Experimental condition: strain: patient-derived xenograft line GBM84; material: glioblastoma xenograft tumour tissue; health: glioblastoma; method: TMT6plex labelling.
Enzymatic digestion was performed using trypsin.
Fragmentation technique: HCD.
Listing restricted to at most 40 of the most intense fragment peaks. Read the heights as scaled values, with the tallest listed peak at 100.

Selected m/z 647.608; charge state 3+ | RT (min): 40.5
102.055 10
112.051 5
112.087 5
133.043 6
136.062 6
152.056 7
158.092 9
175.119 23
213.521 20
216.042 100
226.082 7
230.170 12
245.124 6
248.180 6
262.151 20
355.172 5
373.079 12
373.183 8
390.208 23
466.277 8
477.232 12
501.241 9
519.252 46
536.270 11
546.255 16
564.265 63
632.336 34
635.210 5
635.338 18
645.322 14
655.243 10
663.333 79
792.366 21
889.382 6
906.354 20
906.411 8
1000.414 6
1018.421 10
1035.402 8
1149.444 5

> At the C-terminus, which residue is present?
Arginine, written R.

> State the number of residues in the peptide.
Residue count: 13.

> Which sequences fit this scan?
[+229.1629]-C[+57.0215]SSVY[+79.9663]ENC[+57.0215]LEQSR
Reliability: 99%

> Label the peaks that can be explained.
175.119 [y1], 262.151 [y2], 519.252 [y4], 632.336 [y5], 792.366 [y6], 906.411 [y7], 477.232 [b2], 564.265 [b3], 663.333 [b4], 906.354 [b5], 1035.402 [b6], 1149.444 [b7], 158.092 [y1-NH3], 245.124 [y2-NH3], 373.183 [y3-NH3], 501.241 [y4-H2O], 889.382 [y7-NH3], 1018.421 [y8-NH3], 546.255 [b3-H2O], 645.322 [b4-H2O], 536.270 [a3], 635.338 [a4], 373.079 [internal Y[+79.9663]E], 102.055 [Imm-E], 112.087 [Imm-R-NH3], 133.043 [Imm-C(cam)], 216.042 [Imm-Y(ph)], 230.170 [intact tag]